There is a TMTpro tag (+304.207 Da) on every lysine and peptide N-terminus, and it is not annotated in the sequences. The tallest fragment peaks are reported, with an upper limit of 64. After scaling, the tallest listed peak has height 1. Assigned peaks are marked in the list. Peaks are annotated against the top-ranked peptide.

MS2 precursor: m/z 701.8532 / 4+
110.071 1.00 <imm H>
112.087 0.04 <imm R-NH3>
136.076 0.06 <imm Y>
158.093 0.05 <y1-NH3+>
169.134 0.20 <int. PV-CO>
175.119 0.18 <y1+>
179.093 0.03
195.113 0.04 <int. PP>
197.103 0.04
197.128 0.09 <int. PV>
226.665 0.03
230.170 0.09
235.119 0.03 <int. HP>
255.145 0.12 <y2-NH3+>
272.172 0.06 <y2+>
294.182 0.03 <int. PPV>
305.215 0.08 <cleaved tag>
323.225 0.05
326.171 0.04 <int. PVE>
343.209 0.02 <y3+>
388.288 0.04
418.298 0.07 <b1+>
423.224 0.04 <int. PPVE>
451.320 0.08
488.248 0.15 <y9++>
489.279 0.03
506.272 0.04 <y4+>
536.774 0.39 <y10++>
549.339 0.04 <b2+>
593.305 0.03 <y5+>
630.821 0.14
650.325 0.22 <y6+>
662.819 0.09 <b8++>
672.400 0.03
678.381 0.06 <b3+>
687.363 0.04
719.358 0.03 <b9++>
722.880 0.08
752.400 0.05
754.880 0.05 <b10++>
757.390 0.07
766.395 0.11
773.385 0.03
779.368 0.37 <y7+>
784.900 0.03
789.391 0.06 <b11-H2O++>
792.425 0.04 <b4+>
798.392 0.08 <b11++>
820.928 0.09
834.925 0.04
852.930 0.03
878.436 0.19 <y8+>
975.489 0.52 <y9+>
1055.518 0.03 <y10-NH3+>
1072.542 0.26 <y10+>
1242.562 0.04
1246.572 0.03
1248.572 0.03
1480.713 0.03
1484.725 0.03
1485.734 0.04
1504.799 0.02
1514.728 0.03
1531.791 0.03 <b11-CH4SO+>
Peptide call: LMENM[+15.9949]RNDIASHPPVEGSYAPR
Confidence: high, 99%
Runners-up: none found
Chemical formula: C113[13C]7H191N33[15N]2O38S2
Theoretical neutral mass: 2803.3706 Da
Precursor error: +4.7 ppm
Intensity explained: 78%
Bond coverage: 18 of 21
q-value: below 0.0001
Source protein: Staphylococcal nuclease domain-containing protein 1 (SND1, Q7KZF4)
Residues: 710-731
Taxon: Homo sapiens
Measured neutral mass: 2803.384 Da
Stretches of unproven order: M5-D8

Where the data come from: The biological material was derived from Homo sapiens. Experimental condition: strain: LNCaP; material: nuclear lysate. Enzyme: trypsin. MS instrument: Orbitrap Exploris 480 | fragmentation: HCD.